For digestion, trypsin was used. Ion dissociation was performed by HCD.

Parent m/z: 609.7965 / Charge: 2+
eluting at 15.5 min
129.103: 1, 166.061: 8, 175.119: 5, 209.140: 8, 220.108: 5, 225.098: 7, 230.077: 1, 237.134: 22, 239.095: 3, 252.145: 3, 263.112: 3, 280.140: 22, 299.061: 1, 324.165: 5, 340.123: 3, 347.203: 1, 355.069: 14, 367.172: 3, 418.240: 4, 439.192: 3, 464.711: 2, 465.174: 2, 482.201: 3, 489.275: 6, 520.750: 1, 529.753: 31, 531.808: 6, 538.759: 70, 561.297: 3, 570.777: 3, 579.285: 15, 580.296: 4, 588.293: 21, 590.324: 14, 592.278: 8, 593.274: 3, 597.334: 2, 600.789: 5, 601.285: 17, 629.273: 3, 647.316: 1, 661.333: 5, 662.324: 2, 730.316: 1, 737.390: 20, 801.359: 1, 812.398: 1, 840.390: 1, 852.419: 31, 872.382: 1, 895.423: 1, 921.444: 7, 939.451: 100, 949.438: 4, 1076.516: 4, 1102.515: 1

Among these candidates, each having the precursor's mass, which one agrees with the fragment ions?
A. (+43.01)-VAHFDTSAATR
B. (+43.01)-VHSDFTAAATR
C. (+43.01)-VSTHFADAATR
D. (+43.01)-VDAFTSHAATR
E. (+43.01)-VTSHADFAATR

It's B: (+43.01)-VHSDFTAAATR. Matches (b and y ions) = 7 for A, 17 for B, 7 for C, 7 for D and 7 for E.

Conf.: very high
Annotation:
m/z 175.119: y1
m/z 347.203: y3
m/z 418.240: y4
m/z 489.275: y5
m/z 590.324: y6
m/z 737.390: y7
m/z 852.419: y8
m/z 939.451: y9
m/z 1076.516: y10
m/z 538.759: y10^2+
m/z 280.140: b2
m/z 367.172: b3
m/z 482.201: b4
m/z 629.273: b5
m/z 730.316: b6
m/z 801.359: b7
m/z 872.382: b8
m/z 921.444: y9-H2O
m/z 529.753: y10-H2O^2+
m/z 252.145: a2
m/z 600.789: precursor-H2O^2+
m/z 601.285: precursor-NH3^2+
m/z 225.098: internal HS
m/z 340.123: internal HSD